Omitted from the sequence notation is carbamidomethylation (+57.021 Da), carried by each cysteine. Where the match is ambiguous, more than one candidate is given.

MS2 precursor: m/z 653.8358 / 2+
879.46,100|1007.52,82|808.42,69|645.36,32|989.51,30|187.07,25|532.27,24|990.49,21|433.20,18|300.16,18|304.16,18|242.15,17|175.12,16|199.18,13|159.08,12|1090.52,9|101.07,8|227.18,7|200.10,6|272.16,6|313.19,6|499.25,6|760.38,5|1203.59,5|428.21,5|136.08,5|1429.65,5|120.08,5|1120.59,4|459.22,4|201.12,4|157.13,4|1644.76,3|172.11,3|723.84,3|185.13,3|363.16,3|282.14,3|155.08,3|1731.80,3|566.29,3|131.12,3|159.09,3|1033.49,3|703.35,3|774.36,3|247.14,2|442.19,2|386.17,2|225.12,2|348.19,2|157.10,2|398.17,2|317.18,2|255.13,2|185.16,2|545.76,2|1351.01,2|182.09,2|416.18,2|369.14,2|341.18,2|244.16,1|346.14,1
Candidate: DAIQAYLVEER
Reliability: 99%
Could also be: none
Modifications: none
Elemental formula: C57H91N15O20
Calculated monoisotopic mass: 1305.6565 Da
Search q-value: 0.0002
From protein: t-SNARE coiled-coil homology domain-containing protein (SMACR_07823, A0A8S8ZLB6)
Residues: 167-177
Neutral mass: 1305.657 Da
Order taken from the database: D1-A2
Annotated peaks:
175.12  y1
304.16  y2
433.20  y3
532.27  y4
645.36  y5
808.42  y6
879.46  y7
1007.52  y8
187.07  b2
300.16  b3
428.21  b4
499.25  b5
416.18  y3-NH3
989.51  y8-H2O
990.49  y8-NH3
282.14  b3-H2O
159.08  a2
272.16  a3
157.13  internal-AI-CO
172.11  internal-QA-CO
185.13  internal-AI
200.10  internal-QA
242.15  internal-IQ
313.19  internal-AIQ
348.19  internal-AYL
363.16  internal-QAY
101.07  Imm-Q
136.08  Imm-Y

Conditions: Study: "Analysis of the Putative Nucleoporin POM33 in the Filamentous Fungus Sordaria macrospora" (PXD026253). Sample: Sordaria macrospora. Experimental condition: material: mycelium; medium: biomalt maize medium (BMM), liquid; time: 3 days growth; extract: anti-TagRFP-T pulldown, in-gel tryptic digest. Digestion: trypsin. The instrument was Q Exactive HF. Multiply charged fragments may be listed at their singly charged m/z, since the data were charge-deconvoluted.